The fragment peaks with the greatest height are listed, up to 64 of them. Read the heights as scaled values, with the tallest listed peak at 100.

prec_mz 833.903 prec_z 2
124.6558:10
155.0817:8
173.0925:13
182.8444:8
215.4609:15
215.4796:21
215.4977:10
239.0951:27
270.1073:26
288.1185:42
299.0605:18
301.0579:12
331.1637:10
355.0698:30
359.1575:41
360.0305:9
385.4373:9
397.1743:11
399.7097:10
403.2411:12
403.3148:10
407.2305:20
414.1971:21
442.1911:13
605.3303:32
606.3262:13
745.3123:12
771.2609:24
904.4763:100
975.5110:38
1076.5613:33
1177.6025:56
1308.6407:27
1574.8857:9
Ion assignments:
155.0817	b2-18
173.0925	b2
270.1073	b3-18
288.1185	b3
331.1637	a4
359.1575	b4
407.2305	y3
605.3303	y5
745.3123	b8-18
904.4763	y8
975.5110	y9
1076.5613	y10
1177.6025	y11
1308.6407	y12
Interpretation: ATDAMTTAPTTPTPYK (99%)
Mods: none
Calculated monoisotopic mass: 1665.7920 Da
Share of listed intensity explained: 61%
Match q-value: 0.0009
Source protein: Conserved protein (SCY_2192, A6ZUV9)
Location: 827-842
Protein's organism: Saccharomyces cerevisiae
Observed mass: 1665.791 Da
Residues whose order the peaks leave open: A1-T2, P9-T11, P12-T13, P14-K16

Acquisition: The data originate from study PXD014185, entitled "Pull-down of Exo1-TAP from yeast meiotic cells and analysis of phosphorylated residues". The sample material stems from Saccharomyces cerevisiae. Sample details: strain: VBD2070; material: meiotic cells; genotype: ndt80 deletion, Exo1-TAP, inducible CDC5; treatment: CDC5 induction; time: 8 h 15 min in meiosis (1 h 15 min after CDC5 induction); medium: sporulation medium; extract: Exo1-TAP pull-down, excised gel band. The peptides result from digestion with trypsin. Spectra were acquired by HCD fragmentation; the instrument was Q Exactive HF-X.